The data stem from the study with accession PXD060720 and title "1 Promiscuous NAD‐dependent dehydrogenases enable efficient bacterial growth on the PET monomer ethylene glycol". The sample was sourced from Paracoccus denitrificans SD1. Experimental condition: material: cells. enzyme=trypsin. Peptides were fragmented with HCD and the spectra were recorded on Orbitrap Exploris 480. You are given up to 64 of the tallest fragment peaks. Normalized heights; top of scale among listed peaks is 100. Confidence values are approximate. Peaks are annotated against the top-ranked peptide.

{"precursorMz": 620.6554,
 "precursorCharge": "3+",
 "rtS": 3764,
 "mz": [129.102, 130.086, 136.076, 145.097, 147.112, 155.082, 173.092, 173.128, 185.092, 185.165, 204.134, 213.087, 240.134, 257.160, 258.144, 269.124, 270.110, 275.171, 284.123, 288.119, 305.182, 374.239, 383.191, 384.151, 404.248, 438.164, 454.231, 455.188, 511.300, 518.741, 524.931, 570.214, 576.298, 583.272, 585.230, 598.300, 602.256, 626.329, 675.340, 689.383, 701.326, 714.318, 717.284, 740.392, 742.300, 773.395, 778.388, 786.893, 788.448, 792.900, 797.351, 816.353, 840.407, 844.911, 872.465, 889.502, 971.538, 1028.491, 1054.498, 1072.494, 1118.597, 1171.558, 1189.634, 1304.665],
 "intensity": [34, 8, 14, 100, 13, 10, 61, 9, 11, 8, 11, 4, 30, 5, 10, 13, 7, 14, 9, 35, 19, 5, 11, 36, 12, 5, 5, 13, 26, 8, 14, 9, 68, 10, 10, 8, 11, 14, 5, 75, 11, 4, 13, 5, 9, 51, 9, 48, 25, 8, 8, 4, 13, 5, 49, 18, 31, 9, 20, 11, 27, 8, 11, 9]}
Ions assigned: 689.383 y7, 576.298 y6, 872.465 y9-NH3, 129.102 y1-H2O, 240.134 b2-H2O, 788.448 y8, 1054.498 b10-H2O, 305.182 y3, 889.502 y9, 840.407 b8, 147.112 y1, 404.248 y4, 204.134 y2, 1072.494 b10, 383.191 int(PGEV), 258.144 b2, 583.272 int(PGEVAE), 284.123 int(PGE), 778.388 b15 2+, 1171.558 b11, 130.086 y1-NH3, 792.900 y16-H2O 2+, 454.231 int(PGEVA)
Match: EKPGEVAEMTVIGDVTGK (very likely)
Modifications: none
Chemical formula: C79H134N20O29S
Precursor mass error: +5.2 ppm
Protein match: Ribose-phosphate pyrophosphokinase (prs, A1B8P5)
Organism: Paracoccus denitrificans
Order taken from the database: E1-K2, P3-E8, G13-D14
Further peaks fit a co-eluting peptide: TADPGNDAFVVFDHVQK, 3+, precursor 620.63. Ions: 173.092 b2, 275.171 y2, 288.119 b3, 374.239 y3, 511.300 y4, 742.300 b8, 773.395 y6, 1118.597 y9, 1189.634 y10, 1304.665 y11